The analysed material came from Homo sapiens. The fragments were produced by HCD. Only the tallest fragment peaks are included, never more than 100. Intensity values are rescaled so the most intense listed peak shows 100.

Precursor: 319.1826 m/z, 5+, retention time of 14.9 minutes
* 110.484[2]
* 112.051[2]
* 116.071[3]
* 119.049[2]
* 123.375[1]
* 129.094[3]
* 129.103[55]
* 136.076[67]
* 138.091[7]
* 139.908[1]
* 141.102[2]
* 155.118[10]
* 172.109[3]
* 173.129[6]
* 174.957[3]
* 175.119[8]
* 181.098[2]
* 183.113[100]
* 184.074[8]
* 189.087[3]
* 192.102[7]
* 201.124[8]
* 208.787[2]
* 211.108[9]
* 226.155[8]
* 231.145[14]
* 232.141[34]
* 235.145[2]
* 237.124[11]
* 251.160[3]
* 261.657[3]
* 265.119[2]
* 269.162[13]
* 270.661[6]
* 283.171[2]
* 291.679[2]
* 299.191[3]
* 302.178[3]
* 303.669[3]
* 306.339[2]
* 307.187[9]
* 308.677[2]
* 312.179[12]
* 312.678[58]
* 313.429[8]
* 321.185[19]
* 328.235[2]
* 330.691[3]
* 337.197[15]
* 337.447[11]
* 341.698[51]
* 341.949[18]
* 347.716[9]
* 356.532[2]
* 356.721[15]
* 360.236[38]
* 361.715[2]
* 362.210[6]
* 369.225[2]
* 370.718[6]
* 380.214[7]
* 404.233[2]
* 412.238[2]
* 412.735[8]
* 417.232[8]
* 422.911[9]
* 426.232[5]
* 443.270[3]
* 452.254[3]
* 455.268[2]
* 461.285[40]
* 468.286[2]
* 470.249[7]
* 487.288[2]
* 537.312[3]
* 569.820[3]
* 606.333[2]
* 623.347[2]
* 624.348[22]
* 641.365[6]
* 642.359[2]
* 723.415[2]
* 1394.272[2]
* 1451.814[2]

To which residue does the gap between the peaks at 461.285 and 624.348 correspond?
Observed 163.063, residue mass 163.063, matched to tyrosine (Y).

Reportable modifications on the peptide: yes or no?
No, there is none to report.

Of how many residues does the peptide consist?
It has 14 residues.

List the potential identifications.
EVPKAKDTVYTKGR
Match confidence: very strong, 99%

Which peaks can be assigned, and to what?
ion	m/z
imm(Y)	136.076
y5^2	312.678
y4	461.285
y3	360.236
y2	232.141
y5	624.348
y4^2	231.145
internal YT-CO	237.124
b2-H2O	211.108
y11^3	422.911
a2	201.124
internal PK	226.155
y1	175.119
y7^2	412.735
y8^2	470.249
y10^3	380.214
y6^2	362.210
internal PKAKDT	641.365
b8-H2O^2	426.232
y4-H2O	443.270
y10^2	569.820
y3-NH3^2	172.109
y5-H2O^2	303.669
y5-H2O	606.333
y9^3	356.532
internal YT	265.119
internal KAK	328.235
y6	723.415
y5^3	208.787

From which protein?
Beta-casein (CSN2, P05814), residues 100 to 113.